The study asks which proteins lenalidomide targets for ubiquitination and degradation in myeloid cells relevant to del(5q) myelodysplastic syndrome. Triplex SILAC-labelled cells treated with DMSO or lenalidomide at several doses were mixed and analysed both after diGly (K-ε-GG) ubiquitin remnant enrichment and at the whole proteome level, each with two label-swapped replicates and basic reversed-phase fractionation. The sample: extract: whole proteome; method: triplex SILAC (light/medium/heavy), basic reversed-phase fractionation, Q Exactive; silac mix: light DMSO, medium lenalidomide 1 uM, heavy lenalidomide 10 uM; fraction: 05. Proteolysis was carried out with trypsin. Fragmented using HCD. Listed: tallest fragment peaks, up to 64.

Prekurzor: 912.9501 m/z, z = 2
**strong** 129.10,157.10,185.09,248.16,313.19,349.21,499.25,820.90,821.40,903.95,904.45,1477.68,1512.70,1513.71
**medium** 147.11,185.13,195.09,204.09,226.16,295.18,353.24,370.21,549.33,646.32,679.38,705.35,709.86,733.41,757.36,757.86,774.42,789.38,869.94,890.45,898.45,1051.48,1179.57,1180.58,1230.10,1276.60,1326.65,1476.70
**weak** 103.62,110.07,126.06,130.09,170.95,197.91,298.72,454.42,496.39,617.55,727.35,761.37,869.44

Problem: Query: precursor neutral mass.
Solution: Neutral mass = 2 × (m/z − 1.00728) = 1823.886 Da.

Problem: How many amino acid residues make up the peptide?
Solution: 16 amino acid residues.

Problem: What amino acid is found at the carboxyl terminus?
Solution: Lysine (K)

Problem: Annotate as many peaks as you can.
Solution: y1-H2O 129.10, y1-NH3 130.09, y1 147.11, a2 157.10, b2 185.09, internal PK 226.16, y2 248.16, b3-H2O 295.18, b3 313.19, y3 349.21, b4 370.21, b5 499.25, y5 549.33, b6 646.32, b7 774.42, b14++ 789.38, y14++ 820.90, y14++ iso1 821.40, y15++ 869.44, parent-H2O++ 903.95, parent-NH3++ 904.45, y9 1051.48, y10 1179.57, y10 iso1 1180.58, y11 1326.65, b13 1476.70, y13 1512.70, y13 iso1 1513.71

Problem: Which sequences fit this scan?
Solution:
1. SPKGEFKDEEETVTTK - 99%